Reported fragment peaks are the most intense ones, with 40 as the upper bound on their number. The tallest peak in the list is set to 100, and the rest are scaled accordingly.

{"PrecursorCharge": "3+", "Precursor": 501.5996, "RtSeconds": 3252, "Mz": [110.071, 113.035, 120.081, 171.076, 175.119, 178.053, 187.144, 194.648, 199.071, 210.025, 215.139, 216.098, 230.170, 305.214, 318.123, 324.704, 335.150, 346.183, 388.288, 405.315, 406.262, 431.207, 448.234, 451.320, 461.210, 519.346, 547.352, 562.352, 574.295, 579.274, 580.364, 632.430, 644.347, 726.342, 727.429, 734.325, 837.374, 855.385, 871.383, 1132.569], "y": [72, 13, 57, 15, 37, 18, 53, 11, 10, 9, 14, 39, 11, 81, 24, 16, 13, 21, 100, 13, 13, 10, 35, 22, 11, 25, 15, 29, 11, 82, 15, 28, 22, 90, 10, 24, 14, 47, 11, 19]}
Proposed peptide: TNK[+304.2071]EFMLC[+57.0215]R
Confidence in the match: 99%
Theoretical neutral mass: 1501.7706 Da
Mass error: +4.2 ppm
Intensity explained: 53%
Source protein: NADH dehydrogenase [ubiquinone] 1 alpha subcomplex subunit 8 (Ndufa8, Q9DCJ5)
Species: Mus musculus
Residues whose order the peaks leave open: T1-N2
Ion assignments:
120.081 → immonium F
175.119 → y1
199.071 → b2-NH3
216.098 → b2
305.214 → whole tag
318.123 → y2-NH3
324.704 → b3++
335.150 → y2
431.207 → y3-NH3
448.234 → y3
547.352 → int(NK[+304.2071])
562.352 → int(K[+304.2071]E)
579.274 → y4
644.347 → y7++
726.342 → y5
837.374 → y6-H2O
855.385 → y6

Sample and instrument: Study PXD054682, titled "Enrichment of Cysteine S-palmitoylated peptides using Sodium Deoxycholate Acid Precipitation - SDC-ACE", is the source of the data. Species in the dataset: Acyrthosiphon pisum and Mus musculus. Sample details: material: tissue membrane protein fraction (pooled TMT mix of six tissues); tmt channels: kidney, heart, brain, liver, brown adipose tissue, white adipose tissue (2 replicates each), tissue mixture; extract: SDC-ACE enriched de-palmitoylated peptides; method: TMTpro labelling, high pH RP fractionation, Orbitrap Exploris 480, HCD; fraction: high pH fraction 04. Cleavage enzyme: trypsin. Acquired with HCD fragmentation.